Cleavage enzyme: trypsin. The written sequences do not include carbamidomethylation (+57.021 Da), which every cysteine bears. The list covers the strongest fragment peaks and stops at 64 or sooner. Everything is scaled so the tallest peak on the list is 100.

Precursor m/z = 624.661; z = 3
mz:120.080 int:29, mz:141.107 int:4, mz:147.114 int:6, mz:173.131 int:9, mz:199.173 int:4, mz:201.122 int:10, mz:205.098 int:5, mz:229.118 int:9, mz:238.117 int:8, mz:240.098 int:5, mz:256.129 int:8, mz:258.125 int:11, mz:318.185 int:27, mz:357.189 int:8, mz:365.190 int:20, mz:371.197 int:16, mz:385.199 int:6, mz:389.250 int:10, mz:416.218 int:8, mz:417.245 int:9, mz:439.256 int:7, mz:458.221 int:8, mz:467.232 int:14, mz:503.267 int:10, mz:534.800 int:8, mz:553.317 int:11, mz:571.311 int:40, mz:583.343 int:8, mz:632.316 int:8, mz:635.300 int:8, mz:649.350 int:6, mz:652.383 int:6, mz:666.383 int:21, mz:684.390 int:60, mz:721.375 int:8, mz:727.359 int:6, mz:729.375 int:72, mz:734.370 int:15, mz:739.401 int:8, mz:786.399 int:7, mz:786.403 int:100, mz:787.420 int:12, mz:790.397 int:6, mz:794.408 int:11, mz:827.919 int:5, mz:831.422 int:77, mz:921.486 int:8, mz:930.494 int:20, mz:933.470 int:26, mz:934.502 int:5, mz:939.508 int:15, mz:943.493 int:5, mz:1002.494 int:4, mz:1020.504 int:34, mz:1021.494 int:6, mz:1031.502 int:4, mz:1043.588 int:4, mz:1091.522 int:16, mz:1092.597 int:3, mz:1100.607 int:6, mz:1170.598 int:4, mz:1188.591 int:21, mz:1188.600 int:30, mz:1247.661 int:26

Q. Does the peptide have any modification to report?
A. No, none to report.

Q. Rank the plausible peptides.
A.
1. TVQELLPASFGPEDLQK	0.99

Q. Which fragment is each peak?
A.
729.375,y6
684.390,b6
571.311,b5
1020.504,y9
120.080,immonium F
933.470,y8
1188.591,y11
666.383,b6-H2O
365.190,y6++
1091.522,y10
939.508,b9
467.232,y8++
201.122,b2
229.118,internal-DL
173.131,a2
632.316,y5
458.221,b4
238.117,internal-PAS-H2O
256.129,internal-PAS
921.486,b9-H2O
786.399,y7
147.114,y1
205.098,internal-FG
827.919,y15-NH3++
1170.598,y11-H2O
1002.494,y9-H2O

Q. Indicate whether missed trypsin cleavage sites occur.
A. None were missed.

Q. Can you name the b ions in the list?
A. b2, b4, b5, b6 and b9.

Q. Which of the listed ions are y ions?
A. y1, y5, y6, y7, y8, y9, y10 and y11.